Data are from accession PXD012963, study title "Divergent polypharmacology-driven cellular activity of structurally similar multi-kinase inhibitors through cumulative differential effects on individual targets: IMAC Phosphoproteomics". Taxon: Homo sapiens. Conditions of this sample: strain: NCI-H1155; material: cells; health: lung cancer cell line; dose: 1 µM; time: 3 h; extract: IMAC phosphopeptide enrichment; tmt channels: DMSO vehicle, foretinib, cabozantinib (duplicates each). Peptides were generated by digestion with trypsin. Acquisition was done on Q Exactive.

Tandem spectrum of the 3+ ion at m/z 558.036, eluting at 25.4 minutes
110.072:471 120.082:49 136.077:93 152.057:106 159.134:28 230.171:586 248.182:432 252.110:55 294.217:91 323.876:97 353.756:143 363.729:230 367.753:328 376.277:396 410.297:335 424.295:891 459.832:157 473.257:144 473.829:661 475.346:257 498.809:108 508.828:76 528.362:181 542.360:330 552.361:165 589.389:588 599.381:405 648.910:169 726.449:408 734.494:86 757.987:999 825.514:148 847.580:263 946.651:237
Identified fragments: 376.277 -> y_1, 475.346 -> y_2, 589.389 -> y_3, 726.449 -> y_4, 363.729 -> y_4++, 825.514 -> y_5, 294.217 -> b_1++, 734.494 -> b_2, 367.753 -> b_2++, 847.580 -> b_3, 424.295 -> b_3++, 946.651 -> b_4, 473.829 -> b_4++, 542.360 -> b_5++, 599.381 -> b_6++, 648.910 -> b_7++, 552.361 -> parent-NH3+++, 252.110 -> internal HN, 110.072 -> immonium H, 120.082 -> immonium F, 230.171 -> tag ion
Leading candidate: [TMT6plex]-K[TMT6plex]FLVHNVK[TMT6plex], very high, 99%
PTMs: a TMT 6/10/11-plex tag on the N-terminus, a TMT 6/10/11-plex tag on K1 and a TMT 6/10/11-plex tag on K8 | Elemental formula: C71[13C]12H137N16[15N]3O16 | Cleavages seen: 7 of 7 | Protein match: Large ribosomal subunit protein eL32 (RPL32, P62910) | Organism: Homo sapiens | Observed mass: 1671.086 Da | Residues whose order the peaks leave open: none